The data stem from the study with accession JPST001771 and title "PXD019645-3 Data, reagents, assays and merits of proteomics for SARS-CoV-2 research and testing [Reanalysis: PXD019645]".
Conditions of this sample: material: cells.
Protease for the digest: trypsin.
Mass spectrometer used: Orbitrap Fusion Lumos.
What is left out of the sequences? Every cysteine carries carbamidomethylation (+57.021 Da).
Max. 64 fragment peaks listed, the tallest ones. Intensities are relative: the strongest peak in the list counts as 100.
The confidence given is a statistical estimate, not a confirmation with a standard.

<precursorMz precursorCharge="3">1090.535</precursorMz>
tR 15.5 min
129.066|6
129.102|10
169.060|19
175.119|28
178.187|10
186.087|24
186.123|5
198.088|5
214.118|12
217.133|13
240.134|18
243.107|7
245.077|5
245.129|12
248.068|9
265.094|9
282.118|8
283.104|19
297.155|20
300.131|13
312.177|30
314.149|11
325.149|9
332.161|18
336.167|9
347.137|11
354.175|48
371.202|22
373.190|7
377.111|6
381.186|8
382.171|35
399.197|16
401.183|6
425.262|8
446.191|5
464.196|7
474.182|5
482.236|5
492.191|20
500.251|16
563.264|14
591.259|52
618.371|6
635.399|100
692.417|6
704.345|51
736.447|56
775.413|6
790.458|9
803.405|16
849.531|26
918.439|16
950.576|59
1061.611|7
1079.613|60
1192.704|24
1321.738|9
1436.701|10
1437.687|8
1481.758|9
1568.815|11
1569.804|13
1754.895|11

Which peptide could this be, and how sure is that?
GQGGVPFSCVIVDEAGQSCEIETLTPLIHR [0.99]

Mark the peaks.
[(129.066, "int. AG"), (169.060, "b2-NH3+"), (175.119, "y1+"), (186.087, "b2+"), (214.118, "int. GGV"), (217.133, "int. PF-CO"), (243.107, "b3+"), (245.077, "int. DE"), (245.129, "int. PF"), (248.068, "int. SC"), (282.118, "b4-H2O+"), (283.104, "b4-NH3+"), (300.131, "b4+"), (312.177, "y2+"), (314.149, "int. PFS-H2O"), (332.161, "int. PFS"), (347.137, "int. SCV"), (371.202, "a5+"), (373.190, "int. CVI"), (377.111, "int. SCE"), (381.186, "b5-H2O+"), (382.171, "b5-NH3+"), (399.197, "b5+"), (425.262, "y3+"), (492.191, "int. PFSC"), (591.259, "int. PFSCV"), (618.371, "y5-NH3+"), (635.399, "y5+"), (704.345, "int. PFSCVI"), (736.447, "y6+"), (849.531, "y7+"), (950.576, "y8+"), (1061.611, "y9-H2O+"), (1079.613, "y9+"), (1192.704, "y10+"), (1321.738, "y11+"), (1481.758, "y12+"), (1568.815, "y13+"), (1569.804, "y13+ 13C")]

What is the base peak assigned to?
m/z 635.399 is y5+: the last 5 residues (PLIHR), charge 1+.